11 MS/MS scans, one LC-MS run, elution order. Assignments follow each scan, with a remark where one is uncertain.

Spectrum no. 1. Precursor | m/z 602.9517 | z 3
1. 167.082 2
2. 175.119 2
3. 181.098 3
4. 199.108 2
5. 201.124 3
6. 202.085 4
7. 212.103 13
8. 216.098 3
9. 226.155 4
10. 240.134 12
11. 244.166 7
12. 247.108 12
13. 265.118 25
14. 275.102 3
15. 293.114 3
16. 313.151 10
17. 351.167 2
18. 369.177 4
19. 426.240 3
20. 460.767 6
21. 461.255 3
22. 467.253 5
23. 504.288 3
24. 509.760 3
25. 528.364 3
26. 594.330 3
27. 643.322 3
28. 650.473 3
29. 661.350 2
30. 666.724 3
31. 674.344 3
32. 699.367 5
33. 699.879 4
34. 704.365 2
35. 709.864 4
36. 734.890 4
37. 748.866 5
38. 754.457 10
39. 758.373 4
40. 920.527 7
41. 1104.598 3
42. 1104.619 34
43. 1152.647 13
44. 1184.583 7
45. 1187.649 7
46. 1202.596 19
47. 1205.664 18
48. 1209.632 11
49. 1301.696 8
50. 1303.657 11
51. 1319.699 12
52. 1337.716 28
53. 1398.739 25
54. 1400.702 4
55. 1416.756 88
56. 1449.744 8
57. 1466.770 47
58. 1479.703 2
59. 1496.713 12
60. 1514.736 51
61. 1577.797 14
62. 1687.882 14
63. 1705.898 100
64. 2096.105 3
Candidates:
#1 EYPNTPSPS[+79.9663]PERKPK (99%)
Elemental formula: C76H120N21O28P
Calculated mass: 1805.8349 Da
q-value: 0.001
Order taken from the database: E1-Y2, P3-N4, P6-S7, P8-S9, P10-E11, R12-K13, P14-K15
Labelled peaks: 244.17 = y2; 528.36 = y4; 754.46 = y6; 509.76 = y8^2; 1202.60 = y10; 1303.66 = y11; 1514.74 = y13; 293.11 = b2; 226.16 = y2-H2O; 920.53 = y8-H3PO4; 460.77 = y8-H3PO4^2; 504.29 = y9-H3PO4^2; 1104.62 = y10-H3PO4; 1184.58 = y10-H2O; 1205.66 = y11-H3PO4; 643.32 = y11-H2O^2; 1319.70 = y12-H3PO4; 1416.76 = y13-H3PO4; 748.87 = y13-H2O^2; 275.10 = b2-H2O; 265.12 = a2; 181.10 = int TP-H2O; 199.11 = int TP; 212.10 = int PN; 216.10 = int NT; 313.15 = int PNT

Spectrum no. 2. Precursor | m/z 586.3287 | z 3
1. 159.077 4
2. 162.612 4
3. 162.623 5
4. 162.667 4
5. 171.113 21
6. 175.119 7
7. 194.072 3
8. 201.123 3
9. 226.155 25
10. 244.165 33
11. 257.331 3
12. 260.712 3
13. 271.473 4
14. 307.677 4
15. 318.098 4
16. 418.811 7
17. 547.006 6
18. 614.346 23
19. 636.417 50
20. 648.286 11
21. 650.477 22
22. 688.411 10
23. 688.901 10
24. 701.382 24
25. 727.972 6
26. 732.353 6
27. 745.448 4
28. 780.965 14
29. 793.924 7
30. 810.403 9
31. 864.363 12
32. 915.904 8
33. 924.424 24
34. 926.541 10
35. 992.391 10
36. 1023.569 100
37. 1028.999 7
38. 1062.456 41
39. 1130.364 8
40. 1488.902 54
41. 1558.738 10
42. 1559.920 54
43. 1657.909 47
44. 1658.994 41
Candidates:
#1 VAIIRT[+79.9663]PPKSPATTPK (99%)
Elemental formula: C76H134N21O24P
Calculated mass: 1755.9648 Da
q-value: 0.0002
Order taken from the database: I3-T6, P8-K9, P11-T14, P15-K16
Labelled peaks: 244.17 = y2; 614.35 = y6; 307.68 = y6^2; 701.38 = y7; 926.54 = y9; 1023.57 = y10; 793.92 = y14^2; 1657.91 = y15; 171.11 = b2; 226.16 = y2-H2O; 688.41 = y13-H3PO4^2; 1488.90 = y14-H3PO4; 1559.92 = y15-H3PO4; 636.42 = b6-H3PO4

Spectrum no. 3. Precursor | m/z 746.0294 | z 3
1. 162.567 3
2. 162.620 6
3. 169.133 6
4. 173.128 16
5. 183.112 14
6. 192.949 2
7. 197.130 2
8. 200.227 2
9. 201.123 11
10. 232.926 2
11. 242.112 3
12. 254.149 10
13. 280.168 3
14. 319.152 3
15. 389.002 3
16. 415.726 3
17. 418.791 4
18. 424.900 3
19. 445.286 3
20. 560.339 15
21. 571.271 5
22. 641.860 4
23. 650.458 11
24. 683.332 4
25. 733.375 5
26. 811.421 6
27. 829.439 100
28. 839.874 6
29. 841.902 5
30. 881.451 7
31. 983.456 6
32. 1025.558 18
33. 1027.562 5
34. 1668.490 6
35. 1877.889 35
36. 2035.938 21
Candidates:
#1 VTAS[+79.9663]PVTSGETTPVPGDGVEKK (20%)
#2 VTASPVTSGETT[+79.9663]PVPGDGVEKK (20%)
#3 VTASPVTS[+79.9663]GETTPVPGDGVEKK (5%)
#4 VTASPVTSGET[+79.9663]TPVPGDGVEKK (5%)
#5 another sequence or form (50%)
Labelled peaks, taking the likeliest candidate: 560.34 = y5; 829.44 = y8; 1025.56 = y10; 2035.94 = y20; 201.12 = b2; 811.42 = y8-H2O; 183.11 = b2-H2O; 254.15 = b3-H2O; 173.13 = a2; 169.13 = int PV-CO; 197.13 = int PV; 571.27 = int PVTSGE

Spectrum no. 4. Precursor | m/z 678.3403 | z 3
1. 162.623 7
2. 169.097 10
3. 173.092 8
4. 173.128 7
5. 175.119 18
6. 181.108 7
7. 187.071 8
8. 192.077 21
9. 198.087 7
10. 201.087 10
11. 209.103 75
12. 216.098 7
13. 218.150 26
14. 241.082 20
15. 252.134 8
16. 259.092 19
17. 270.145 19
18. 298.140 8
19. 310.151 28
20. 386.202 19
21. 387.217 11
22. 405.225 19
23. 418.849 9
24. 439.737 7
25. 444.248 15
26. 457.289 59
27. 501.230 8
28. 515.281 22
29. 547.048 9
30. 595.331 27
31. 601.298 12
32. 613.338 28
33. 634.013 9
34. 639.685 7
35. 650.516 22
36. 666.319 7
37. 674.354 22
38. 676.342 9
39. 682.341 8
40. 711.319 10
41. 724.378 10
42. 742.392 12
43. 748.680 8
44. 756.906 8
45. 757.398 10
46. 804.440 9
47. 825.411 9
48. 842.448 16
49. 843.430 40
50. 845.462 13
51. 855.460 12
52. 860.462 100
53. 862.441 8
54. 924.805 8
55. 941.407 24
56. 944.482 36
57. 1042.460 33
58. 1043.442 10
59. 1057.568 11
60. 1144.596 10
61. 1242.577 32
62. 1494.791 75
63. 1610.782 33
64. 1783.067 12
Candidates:
#1 AHTLPATVSLTTESS[+79.9663]PGKR (85%)
#2 AHTLPATVSLTTES[+79.9663]SPGKR (10%)
Elemental formula: C83H142N25O32P
Calculated mass: 2031.9990 Da
Order taken from the database: A1-H2, P5-V8, T12-E13, S14-S15, P16-K18
Labelled peaks, taking the likeliest candidate: 175.12 = y1; 457.29 = y4; 711.32 = y6; 941.41 = y8; 1042.46 = y9; 1242.58 = y11; 1610.78 = y15; 862.44 = y16^2; 209.10 = b2; 310.15 = b3; 439.74 = b9^2; 613.34 = y6-H3PO4; 742.39 = y7-H3PO4; 843.43 = y8-H3PO4; 944.48 = y9-H3PO4; 1057.57 = y10-H3PO4; 1144.60 = y11-H3PO4; 756.91 = y15-H3PO4^2; 405.23 = b4-H2O; 674.35 = b7-H2O; 387.22 = b8-H2O^2; 860.46 = b9-H2O; 181.11 = a2; 169.10 = int PA; 173.09 = int AT; 252.13 = int PAT-H2O; 270.15 = int PAT

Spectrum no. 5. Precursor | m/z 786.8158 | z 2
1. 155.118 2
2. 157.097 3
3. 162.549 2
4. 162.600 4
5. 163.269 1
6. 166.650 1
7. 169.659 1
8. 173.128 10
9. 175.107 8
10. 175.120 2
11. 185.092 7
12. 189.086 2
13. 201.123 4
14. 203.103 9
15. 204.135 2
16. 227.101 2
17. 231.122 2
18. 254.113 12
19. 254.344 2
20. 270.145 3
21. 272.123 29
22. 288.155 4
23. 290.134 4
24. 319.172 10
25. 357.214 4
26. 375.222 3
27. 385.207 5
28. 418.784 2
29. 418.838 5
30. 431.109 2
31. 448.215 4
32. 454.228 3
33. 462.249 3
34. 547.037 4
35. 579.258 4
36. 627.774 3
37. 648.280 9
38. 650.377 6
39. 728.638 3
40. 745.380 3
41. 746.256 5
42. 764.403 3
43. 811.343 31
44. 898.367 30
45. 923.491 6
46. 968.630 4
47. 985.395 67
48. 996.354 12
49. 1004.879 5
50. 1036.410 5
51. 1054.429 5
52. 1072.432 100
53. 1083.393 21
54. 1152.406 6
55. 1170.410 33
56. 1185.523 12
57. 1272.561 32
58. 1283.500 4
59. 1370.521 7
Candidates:
#1 TTSLSSSYS[+79.9663]MEGSR (99%)
Elemental formula: C59H98N17O29PS
Calculated mass: 1571.6175 Da
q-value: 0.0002
Order taken from the database: S7-Y8, G12-S13
Labelled peaks: 175.12 = y1; 319.17 = y3; 448.22 = y4; 579.26 = y5; 746.26 = y6; 996.35 = y8; 1083.39 = y9; 1170.41 = y10; 1283.50 = y11; 1370.52 = y12; 203.10 = b2; 290.13 = b3; 648.28 = y6-H3PO4; 811.34 = y7-H3PO4; 898.37 = y8-H3PO4; 985.40 = y9-H3PO4; 1072.43 = y10-H3PO4; 1152.41 = y10-H2O; 1185.52 = y11-H3PO4; 1272.56 = y12-H3PO4; 185.09 = b2-H2O; 272.12 = b3-H2O; 385.21 = b4-H2O; 175.11 = a2; 173.13 = int SL-CO; 189.09 = int TS; 201.12 = int SL; 270.15 = int SLS-H2O; 288.16 = int SLS

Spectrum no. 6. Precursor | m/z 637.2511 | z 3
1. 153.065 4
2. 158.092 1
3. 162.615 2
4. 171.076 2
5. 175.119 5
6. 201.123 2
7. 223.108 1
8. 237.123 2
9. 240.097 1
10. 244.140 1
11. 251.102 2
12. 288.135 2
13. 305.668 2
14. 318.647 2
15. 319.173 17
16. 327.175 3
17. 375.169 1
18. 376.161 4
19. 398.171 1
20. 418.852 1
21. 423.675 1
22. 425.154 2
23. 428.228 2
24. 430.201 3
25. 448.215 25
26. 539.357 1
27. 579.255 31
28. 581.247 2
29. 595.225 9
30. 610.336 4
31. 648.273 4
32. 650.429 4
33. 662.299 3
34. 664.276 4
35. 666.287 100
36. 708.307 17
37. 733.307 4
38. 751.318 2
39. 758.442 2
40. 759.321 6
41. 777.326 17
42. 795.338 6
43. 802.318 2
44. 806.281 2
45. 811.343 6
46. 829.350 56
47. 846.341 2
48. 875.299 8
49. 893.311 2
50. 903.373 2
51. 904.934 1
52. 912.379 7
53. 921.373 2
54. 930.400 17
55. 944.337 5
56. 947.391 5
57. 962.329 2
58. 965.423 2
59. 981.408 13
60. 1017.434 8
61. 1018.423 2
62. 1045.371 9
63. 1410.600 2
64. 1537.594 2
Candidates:
#1 SRT[+79.9663]TS[+79.9663]LSSTYSMEGSR (70%)
#2 S[+79.9663]RTTS[+79.9663]LSSTYSMEGSR (10%)
#3 SRT[+79.9663]T[+79.9663]SLSSTYSMEGSR (10%)
#4 SRTT[+79.9663]S[+79.9663]LSSTYSMEGSR (5%)
Labelled peaks, taking the likeliest candidate: 175.12 = y1; 319.17 = y3; 448.22 = y4; 579.26 = y5; 666.29 = y6; 829.35 = y7; 930.40 = y8; 1017.43 = y9; 244.14 = b2; 425.15 = b3; 806.28 = b6; 893.31 = b7; 158.09 = y1-NH3; 430.20 = y4-H2O; 648.27 = y6-H2O; 811.34 = y7-H2O; 912.38 = y8-H2O; 327.18 = b3-H3PO4; 428.23 = b4-H3PO4; 595.23 = b5-H3PO4; 708.31 = b6-H3PO4; 795.34 = b7-H3PO4; 875.30 = b7-H2O; 398.17 = b7-H3PO4^2; 962.33 = b8-H2O; 201.12 = int LS; 223.11 = int YS-CO; 251.10 = int YS

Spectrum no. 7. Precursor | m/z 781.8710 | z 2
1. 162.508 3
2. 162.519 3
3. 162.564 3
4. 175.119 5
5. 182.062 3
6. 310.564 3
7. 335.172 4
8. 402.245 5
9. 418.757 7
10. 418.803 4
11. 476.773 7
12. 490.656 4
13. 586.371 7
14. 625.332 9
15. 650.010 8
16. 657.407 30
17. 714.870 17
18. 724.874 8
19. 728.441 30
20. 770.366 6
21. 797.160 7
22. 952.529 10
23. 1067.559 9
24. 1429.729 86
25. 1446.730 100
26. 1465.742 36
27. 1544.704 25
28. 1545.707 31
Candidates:
#1 QSS[+79.9663]LDSHAAALLNR (80%)
#2 QS[+79.9663]SLDSHAAALLNR (15%)
Labelled peaks, taking the likeliest candidate: 175.12 = y1; 402.25 = y3; 586.37 = y5; 657.41 = y6; 728.44 = y7; 952.53 = y9; 476.77 = y9^2; 1067.56 = y10; 625.33 = y12-H3PO4^2

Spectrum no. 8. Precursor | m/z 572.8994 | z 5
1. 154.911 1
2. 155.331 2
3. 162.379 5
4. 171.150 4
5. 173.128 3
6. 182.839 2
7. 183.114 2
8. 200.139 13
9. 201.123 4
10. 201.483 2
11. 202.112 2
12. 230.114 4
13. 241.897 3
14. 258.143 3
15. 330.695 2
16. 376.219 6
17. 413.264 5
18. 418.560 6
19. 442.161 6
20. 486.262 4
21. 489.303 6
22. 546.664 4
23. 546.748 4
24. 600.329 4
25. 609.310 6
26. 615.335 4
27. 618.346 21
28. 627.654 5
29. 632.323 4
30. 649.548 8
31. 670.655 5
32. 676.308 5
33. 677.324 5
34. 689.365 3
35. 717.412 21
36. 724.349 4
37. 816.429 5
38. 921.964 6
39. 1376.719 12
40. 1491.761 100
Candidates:
#1 QVHIHPLYVEGKPDNDMAVVELTQK (90%)
Elemental formula: C127H202N34O39S
Calculated mass: 2859.4589 Da
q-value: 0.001
Order taken from the database: Q1-H5, P6-D16, M17-V19, T23-K25
Labelled peaks: 376.22 = y3; 489.30 = y4; 618.35 = y5; 717.41 = y6; 615.34 = b5; 921.96 = b16^2; 258.14 = y2-NH3; 600.33 = y5-H2O; 486.26 = b8-NH3^2; 200.14 = a2

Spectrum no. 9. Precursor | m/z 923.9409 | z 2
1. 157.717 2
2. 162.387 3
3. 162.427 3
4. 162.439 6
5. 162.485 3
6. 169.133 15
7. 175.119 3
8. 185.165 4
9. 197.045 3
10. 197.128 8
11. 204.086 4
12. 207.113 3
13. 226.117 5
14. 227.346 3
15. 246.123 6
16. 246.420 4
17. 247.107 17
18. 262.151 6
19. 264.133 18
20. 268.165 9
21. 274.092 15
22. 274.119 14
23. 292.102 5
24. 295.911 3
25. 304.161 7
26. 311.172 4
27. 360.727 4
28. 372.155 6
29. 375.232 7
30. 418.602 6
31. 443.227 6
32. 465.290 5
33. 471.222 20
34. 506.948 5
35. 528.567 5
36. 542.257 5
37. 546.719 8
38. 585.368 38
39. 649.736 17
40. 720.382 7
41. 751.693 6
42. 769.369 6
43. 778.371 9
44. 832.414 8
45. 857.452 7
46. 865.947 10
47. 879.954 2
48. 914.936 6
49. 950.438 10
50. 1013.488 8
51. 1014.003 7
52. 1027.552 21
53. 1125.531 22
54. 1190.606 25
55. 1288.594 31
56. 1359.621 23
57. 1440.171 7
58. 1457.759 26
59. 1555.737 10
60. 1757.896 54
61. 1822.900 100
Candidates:
#1 QYPVAYGTQSS[+79.9663]PILSR (80%)
#2 QYPVAYGTQS[+79.9663]SPILSR (15%)
Labelled peaks, taking the likeliest candidate: 175.12 = y1; 262.15 = y2; 375.23 = y3; 585.37 = y5; 1125.53 = y10; 1288.59 = y11; 1359.62 = y12; 1555.74 = y14; 778.37 = y14^2; 950.44 = y8-NH3; 1027.55 = y10-H3PO4; 1190.61 = y11-H3PO4; 1457.76 = y14-H3PO4; 769.37 = y14-H2O^2; 274.12 = b2-H2O; 372.16 = b3-NH3; 471.22 = b4-NH3; 542.26 = b5-NH3; 264.13 = a2; 914.94 = p-H2O^2; 169.13 = int PV-CO; 197.13 = int PV; 268.17 = int PVA

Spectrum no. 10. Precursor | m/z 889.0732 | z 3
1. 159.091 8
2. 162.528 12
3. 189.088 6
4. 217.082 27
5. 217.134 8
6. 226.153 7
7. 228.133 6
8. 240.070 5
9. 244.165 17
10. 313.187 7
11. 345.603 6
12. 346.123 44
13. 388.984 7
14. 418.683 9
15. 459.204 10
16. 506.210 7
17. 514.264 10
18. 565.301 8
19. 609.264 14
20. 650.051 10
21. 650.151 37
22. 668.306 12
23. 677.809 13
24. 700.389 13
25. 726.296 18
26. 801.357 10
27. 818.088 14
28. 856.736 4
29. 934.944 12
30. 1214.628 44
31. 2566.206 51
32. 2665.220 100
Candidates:
#1 SEELKLGLETNPFTDSKS[+79.9663]PTS[+79.9663]PK (60%)
#2 SEELKLGLETNPFTDS[+79.9663]KSPTS[+79.9663]PK (20%)
#3 SEELKLGLETNPFT[+79.9663]DSKSPTS[+79.9663]PK (10%)
#4 another sequence or form (10%)
Labelled peaks, taking the likeliest candidate: 244.17 = y2; 609.26 = y5; 726.30 = y12^2; 217.08 = b2; 346.12 = b3; 459.20 = b4; 700.39 = b6; 1214.63 = b11; 226.15 = y2-H2O; 313.19 = y3-H3PO4; 189.09 = a2

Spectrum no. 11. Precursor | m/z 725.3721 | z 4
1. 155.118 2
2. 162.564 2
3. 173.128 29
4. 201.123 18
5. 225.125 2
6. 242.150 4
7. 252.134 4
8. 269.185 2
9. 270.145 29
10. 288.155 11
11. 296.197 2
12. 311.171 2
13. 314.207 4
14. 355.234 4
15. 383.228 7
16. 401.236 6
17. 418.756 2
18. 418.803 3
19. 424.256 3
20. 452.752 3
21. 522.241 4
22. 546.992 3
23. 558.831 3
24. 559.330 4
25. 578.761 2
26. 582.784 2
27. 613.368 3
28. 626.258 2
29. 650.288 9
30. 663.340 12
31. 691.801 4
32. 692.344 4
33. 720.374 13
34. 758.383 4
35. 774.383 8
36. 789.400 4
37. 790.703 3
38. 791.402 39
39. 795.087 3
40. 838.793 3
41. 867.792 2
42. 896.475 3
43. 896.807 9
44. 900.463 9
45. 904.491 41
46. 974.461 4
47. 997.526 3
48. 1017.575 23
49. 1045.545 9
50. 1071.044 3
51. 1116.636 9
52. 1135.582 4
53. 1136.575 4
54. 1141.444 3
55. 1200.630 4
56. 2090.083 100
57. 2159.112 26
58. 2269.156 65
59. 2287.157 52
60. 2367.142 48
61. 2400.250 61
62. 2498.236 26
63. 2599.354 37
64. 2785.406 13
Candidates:
#1 ISSLLQS[+79.9663]PSFREELDVLIQEQMKK (98%)
Elemental formula: C124H209N32O43PS
Calculated mass: 2897.4610 Da
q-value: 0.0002
Order taken from the database: L5-S7, P8-D15, E20-K24
Labelled peaks: 663.34 = y5; 791.40 = y6; 904.49 = y7; 452.75 = y7^2; 1017.58 = y8; 1116.64 = y9; 558.83 = y9^2; 2090.08 = y17; 1045.55 = y17^2; 2498.24 = y20; 2785.41 = y23; 201.12 = b2; 288.16 = b3; 401.24 = b4; 774.38 = y6-NH3; 2159.11 = y18-H3PO4; 2287.16 = y19-H3PO4; 2367.14 = y19-H2O; 2400.25 = y20-H3PO4; 1200.63 = y20-H3PO4^2; 270.15 = b3-H2O; 383.23 = b4-H2O; 173.13 = a2; 242.15 = int LQ; 296.20 = int SLL-H2O; 314.21 = int SLL; 355.23 = int LLQ

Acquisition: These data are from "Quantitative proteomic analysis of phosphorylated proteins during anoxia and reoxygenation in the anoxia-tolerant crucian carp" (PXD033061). Taxonomy: Carassius carassius. Conditions of this sample: material: brain; extract: phosphopeptides (TiO2 enrichment). Proteins were subjected to digestion with trypsin. Spectrometer: Q Exactive.